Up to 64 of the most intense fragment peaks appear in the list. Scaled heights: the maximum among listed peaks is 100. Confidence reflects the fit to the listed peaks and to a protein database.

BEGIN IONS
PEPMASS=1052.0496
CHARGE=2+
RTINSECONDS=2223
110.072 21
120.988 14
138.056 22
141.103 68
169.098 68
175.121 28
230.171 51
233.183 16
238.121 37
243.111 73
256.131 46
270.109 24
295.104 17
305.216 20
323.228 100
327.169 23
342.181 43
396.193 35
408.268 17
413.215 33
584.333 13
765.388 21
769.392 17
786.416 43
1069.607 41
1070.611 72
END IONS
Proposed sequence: [+304.2071]-MGQGSPGDALVPSGEQLR
Est. probability: 60%
Neutral mass: 2102.085 Da
Ion assignments: {"175.121": "y1", "305.216": "tag ion", "408.268": "a1", "765.388": "b5", "769.392": "y7-NH3", "786.416": "y7", "1069.607": "y10"}

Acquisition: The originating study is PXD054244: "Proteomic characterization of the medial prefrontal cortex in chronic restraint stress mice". Organism(s): Mus musculus. The proteins underwent trypsin digestion. The instrument used was Orbitrap Fusion Lumos.